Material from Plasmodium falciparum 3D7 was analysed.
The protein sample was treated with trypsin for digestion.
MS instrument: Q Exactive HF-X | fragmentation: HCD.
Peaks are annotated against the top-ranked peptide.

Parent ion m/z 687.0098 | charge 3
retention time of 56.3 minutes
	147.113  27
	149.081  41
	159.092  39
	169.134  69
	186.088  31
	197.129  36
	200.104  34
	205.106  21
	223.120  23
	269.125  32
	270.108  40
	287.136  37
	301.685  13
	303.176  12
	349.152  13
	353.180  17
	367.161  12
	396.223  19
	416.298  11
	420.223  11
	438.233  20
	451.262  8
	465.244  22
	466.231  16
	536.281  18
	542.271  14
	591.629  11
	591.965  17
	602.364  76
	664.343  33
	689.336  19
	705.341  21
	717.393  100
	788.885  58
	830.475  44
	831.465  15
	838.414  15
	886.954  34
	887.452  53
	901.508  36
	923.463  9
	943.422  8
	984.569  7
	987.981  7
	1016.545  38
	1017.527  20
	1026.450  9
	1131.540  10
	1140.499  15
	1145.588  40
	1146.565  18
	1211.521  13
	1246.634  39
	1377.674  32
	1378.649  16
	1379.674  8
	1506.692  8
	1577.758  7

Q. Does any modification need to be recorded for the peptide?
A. Nope.

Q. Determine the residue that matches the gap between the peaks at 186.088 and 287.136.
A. Peak-to-peak difference 101.048; matches threonine (T), residue mass 101.048.

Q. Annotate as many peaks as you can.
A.
147.113 → y1
416.298 → y3
602.364 → y5
301.685 → y5++
717.393 → y6
830.475 → y7
901.508 → y8
451.262 → y8++
1016.545 → y9
1145.588 → y10
1246.634 → y11
1377.674 → y12
689.336 → y12++
788.885 → y14++
838.414 → y15++
886.954 → y16++
186.088 → b2
287.136 → b3
269.125 → b3-H2O
270.108 → b3-NH3
367.161 → b4-NH3
465.244 → b5-H2O
466.231 → b5-NH3
536.281 → b6-H2O
664.343 → b7-H2O
1026.450 → b10-NH3
1140.499 → b11-H2O
1211.521 → b12-H2O
169.134 → internal PV-CO
197.129 → internal PV
200.104 → internal AQ
396.223 → internal PVAQ
887.452 → y16++ iso1

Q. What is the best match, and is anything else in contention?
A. QGTPVAQMTEDAIDGERLK, very strong